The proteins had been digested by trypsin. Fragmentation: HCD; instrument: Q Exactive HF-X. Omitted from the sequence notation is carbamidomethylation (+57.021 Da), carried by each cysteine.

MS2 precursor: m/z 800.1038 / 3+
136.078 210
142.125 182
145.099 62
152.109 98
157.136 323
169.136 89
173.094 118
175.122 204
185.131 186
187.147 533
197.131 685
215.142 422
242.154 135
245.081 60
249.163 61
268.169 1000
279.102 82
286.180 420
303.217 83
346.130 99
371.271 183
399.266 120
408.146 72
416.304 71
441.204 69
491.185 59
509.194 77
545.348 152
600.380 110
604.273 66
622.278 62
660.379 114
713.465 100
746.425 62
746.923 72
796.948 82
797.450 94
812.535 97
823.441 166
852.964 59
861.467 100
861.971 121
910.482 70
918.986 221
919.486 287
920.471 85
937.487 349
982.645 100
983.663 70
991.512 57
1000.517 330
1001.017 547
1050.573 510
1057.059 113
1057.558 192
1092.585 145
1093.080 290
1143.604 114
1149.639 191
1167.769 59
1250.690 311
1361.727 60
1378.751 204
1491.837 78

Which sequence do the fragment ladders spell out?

Given a precursor m/z of 800.1038 and a charge of 3+, the neutral mass equals 2397.290 Da.

y ions, from the C-terminus, starting at water plus a proton (19.018):
y1 175.122: +156.104 = R
y2 303.217: +128.095 = K
y3 416.304: +113.087 = L/I
y4 545.348: +129.044 = E
y5 660.379: +115.031 = D
y6 823.441: +163.062 = Y
y7 937.487: +114.046 = N
y8 1050.573: +113.086 = L/I
y9 1149.639: +99.066 = V
y10 1250.690: +101.051 = T
y11 1378.751: +128.061 = Q
y12 1491.837: +113.086 = L/I
Difference between MH+ and the last y ion: 906.46 = a gap, not read here

From a start of one proton (1.007), the b ions read from the N-terminal end:
b2 215.142: +214.135 = a gap that could be L/I + T
b3 286.180: +71.038 = A
b4 399.266: +113.086 = L/I

Across the two ladders, b 399.266 to the complement of y 1491.837: 508.20 = a gap, not read here

Putting the steps together: [214.135 Da]AL[508.20 Da]LQTVLNYDELKR. This is not a full sequence. Mass does not tell L from I, so L stands for either.

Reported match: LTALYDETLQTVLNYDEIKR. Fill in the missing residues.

LT accounts for the 214.135 gap (calc. 214.132).
YDET accounts for the 508.20 gap (calc. 508.181).
Its calculated mass is 2397.243 Da, and the precursor gives 2397.290.

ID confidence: 99%
Annotated peaks:
- y1, 175.122
- y2, 303.217
- y3, 416.304
- y4, 545.348
- y5, 660.379
- y6, 823.441
- y7, 937.487
- y8, 1050.573
- y9, 1149.639
- y10, 1250.690
- y11, 1378.751
- y12, 1491.837
- y12 2+, 746.425
- y13 2+, 796.948
- y14 2+, 861.467
- y15 2+, 918.986
- y16 2+, 1000.517
- y17 2+, 1057.059
- y18 2+, 1092.585
- b2, 215.142
- b3, 286.180
- b4, 399.266
- y11-NH3, 1361.727
- y16-H2O 2+, 991.512
- b2-H2O, 197.131
- b3-H2O, 268.169
- a2, 187.147
- a4, 371.271
- TA-CO internal, 145.099
- AL-CO internal, 157.136
- TA internal, 173.094
- AL internal, 185.131
- LQ internal, 242.154
- DE internal, 245.081
- YD internal, 279.102
- DET internal, 346.130
- YDE internal, 408.146
- YDET internal, 509.194
- immonium Y, 136.078
- y12 2+ iso1, 746.923
- y13 2+ iso1, 797.450
- y14 2+ iso1, 861.971
- y15 2+ iso1, 919.486
- y16 2+ iso1, 1001.017
- y17 2+ iso1, 1057.558
- y18 2+ iso1, 1093.080